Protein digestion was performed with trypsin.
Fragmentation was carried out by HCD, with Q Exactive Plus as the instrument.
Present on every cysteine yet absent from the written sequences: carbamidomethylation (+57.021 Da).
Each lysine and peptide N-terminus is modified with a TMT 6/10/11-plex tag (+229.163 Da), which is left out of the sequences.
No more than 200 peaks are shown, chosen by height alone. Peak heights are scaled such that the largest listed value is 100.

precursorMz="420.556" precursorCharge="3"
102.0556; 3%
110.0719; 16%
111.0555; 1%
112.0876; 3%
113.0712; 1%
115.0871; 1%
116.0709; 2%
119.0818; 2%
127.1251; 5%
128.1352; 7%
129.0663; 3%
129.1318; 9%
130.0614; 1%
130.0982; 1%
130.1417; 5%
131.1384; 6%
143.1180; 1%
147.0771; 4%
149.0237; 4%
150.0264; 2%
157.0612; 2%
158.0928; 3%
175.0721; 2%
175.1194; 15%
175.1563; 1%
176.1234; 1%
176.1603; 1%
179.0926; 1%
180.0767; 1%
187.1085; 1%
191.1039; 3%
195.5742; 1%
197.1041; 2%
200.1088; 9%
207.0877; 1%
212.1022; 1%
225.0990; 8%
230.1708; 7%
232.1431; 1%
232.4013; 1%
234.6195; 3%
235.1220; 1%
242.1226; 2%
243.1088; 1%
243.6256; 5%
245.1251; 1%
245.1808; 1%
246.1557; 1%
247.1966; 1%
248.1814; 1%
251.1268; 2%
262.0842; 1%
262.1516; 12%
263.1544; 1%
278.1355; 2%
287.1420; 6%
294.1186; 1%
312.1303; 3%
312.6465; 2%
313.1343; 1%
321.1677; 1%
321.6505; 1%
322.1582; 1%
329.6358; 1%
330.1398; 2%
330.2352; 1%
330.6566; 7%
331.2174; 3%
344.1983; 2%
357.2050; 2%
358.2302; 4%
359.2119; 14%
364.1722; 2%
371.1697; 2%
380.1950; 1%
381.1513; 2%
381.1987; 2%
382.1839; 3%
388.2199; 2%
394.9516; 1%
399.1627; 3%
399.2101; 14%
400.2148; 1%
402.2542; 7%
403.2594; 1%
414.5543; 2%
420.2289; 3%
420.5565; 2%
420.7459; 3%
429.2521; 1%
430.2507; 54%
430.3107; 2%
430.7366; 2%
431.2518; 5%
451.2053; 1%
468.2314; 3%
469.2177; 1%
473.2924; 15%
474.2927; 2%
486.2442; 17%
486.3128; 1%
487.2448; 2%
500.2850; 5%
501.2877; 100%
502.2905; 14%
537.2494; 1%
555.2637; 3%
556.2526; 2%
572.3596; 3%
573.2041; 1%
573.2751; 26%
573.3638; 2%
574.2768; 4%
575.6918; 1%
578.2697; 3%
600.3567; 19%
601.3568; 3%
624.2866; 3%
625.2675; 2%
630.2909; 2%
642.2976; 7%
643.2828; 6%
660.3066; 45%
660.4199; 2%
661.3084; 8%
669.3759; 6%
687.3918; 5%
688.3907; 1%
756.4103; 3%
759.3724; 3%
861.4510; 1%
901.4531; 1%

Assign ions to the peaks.
175.1194: y1 +R
262.1516: y2 +S
399.2101: y3 +H
200.1088: y3 2+
486.2442: y4 +S
243.6256: y4 2+
573.2751: y5 +S
287.1420: y5 2+
660.3066: y6 +S
330.6566: y6 2+
759.3724: y7 +V
380.1950: y7 2+
901.4531: y9 +AA
359.2119: b1 +E
430.2507: b2 +A
501.2877: b3 +A
600.3567: b4 +V
687.3918: b5 +S
861.4510: b7 +SS
158.0928: y1-NH3
245.1251: y2-NH3
381.1987: y3-H2O
382.1839: y3-NH3
191.1039: y3-H2O 2+
468.2314: y4-H2O
469.2177: y4-NH3
234.6195: y4-H2O 2+
555.2637: y5-H2O
556.2526: y5-NH3
278.1355: y5-H2O 2+
642.2976: y6-H2O
643.2828: y6-NH3
321.6505: y6-H2O 2+
669.3759: b5-H2O
756.4103: b6-H2O
331.2174: a1
402.2542: a2
473.2924: a3
572.3596: a4
414.5543: parent-H2O 3+
420.5565: parent 3+
147.0771: int. SS-CO
157.0612: int. SS-H2O
175.0721: int. SS
187.1085: int. VS
197.1041: int. SH-CO
207.0877: int. SH-H2O
225.0990: int. SH
294.1186: int. SSH-H2O
312.1303: int. SSH
399.1627: int. SSSH
102.0556: imm. E
110.0719: imm. H
112.0876: imm. R-NH3
230.1708: cleaved tag
127.1251: reporter ion
128.1352: reporter ion
129.1318: reporter ion
130.1417: reporter ion
131.1384: reporter ion
176.1234: y1 M+1
235.1220: y4-H2O 2+ M+1
263.1544: y2 M+1
400.2148: y3 M+1
403.2594: a2 M+1
431.2518: b2 M+1
474.2927: a3 M+1
487.2448: y4 M+1
502.2905: b3 M+1
573.3638: a4 M+1
574.2768: y5 M+1
601.3568: b4 M+1
661.3084: y6 M+1
688.3907: b5 M+1

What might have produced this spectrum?
EAAVSSSHSR (confidence 99%)